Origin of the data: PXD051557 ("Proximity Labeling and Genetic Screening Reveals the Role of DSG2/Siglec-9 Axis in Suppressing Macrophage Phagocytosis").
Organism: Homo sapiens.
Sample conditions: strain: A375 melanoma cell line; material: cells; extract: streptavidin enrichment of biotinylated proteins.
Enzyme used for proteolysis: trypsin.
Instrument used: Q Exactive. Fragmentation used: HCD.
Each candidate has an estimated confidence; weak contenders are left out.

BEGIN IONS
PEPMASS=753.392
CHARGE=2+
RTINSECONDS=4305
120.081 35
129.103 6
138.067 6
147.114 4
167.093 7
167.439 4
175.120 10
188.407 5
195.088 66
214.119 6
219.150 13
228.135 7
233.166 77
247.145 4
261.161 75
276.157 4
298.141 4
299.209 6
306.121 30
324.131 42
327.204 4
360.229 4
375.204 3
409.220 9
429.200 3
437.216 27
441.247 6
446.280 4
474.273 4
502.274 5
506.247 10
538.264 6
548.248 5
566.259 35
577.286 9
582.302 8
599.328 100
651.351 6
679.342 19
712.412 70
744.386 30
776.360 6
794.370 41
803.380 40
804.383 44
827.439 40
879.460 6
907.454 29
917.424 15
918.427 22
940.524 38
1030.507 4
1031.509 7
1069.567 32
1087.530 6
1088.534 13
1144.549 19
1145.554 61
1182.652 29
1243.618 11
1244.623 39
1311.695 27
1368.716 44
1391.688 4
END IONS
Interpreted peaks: 599.328 [y6], 712.412 [y7], 195.088 [b2], 1368.716 [y13], 324.131 [b3], 794.370 [b7], 827.439 [y8], 940.524 [y9], 566.259 [b5], 1069.567 [y10], 306.121 [b3-H2O], 744.386 [p-H2O^2], 907.454 [b8], 1182.652 [y11], 437.216 [b4], 1311.695 [y12], 679.342 [b6], 175.120 [y1], 409.220 [a4], 582.302 [y6-NH3], 167.093 [a2], 776.360 [b7-H2O], 538.264 [a5], 651.351 [a6], 879.460 [a8], 548.248 [b5-H2O], 502.274 [y5], 429.200 [internal-GELE]
Peptide matches:
- HGELELDIPGAQAR (prob. 99%)
Chemical formula: C64H104N20O22
Monoisotopic mass: 1504.7634 Da
Share of listed intensity explained: 57%
Backbone bonds with an ion: 10 of 13
Protein: Chondroitin sulfate proteoglycan 4 (CSPG4, Q6UVK1)
Position in protein: 478-491
Measured neutral mass: 1504.769 Da
Residues whose order the peaks leave open: G10-A13